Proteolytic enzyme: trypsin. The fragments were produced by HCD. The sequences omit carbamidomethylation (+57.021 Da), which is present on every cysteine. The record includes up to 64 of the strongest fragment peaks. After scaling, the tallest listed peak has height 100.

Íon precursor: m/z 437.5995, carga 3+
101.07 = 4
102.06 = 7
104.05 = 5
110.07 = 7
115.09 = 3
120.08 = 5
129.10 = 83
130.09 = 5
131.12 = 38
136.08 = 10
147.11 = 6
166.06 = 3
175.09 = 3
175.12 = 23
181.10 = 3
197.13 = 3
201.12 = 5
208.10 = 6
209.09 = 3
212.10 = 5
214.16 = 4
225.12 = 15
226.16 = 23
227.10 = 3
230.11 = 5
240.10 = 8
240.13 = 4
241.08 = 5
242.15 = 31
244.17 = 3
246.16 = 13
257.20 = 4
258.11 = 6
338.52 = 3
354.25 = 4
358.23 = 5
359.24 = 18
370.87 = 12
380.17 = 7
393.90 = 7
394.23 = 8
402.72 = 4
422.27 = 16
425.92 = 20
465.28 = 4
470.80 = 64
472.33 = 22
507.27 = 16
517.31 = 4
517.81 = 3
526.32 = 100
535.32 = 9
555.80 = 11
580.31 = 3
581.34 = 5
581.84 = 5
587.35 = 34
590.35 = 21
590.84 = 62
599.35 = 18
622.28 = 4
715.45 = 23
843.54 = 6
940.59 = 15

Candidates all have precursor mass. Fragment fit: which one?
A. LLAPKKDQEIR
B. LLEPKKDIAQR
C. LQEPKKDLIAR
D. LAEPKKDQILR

C, LQEPKKDLIAR. Ion matches (b and y): 2 for A, 2 for B, 14 for C and 2 for D.

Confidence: 99%
Identified fragments: imm(Q) at 101.07, imm(E) at 102.06, y1 at 175.12, int. EP-H2O at 209.09, a2 at 214.16, b2-NH3 at 225.12, int. PK at 226.16, int. EP at 227.10, int. QE-CO at 230.11, int. QE-H2O at 240.10, b2 at 242.15, y2 at 246.16, int. KK at 257.20, int. QE at 258.11, int. PKK at 354.25, y6++ at 358.23, y3 at 359.24, y7++ at 422.27, y8++ at 470.80, y4 at 472.33, y9-H2O++ at 526.32, y9++ at 535.32, y5 at 587.35, y10-H2O++ at 590.35, y10-NH3++ at 590.84, y10++ at 599.35, y6 at 715.45, y7 at 843.54, y8 at 940.59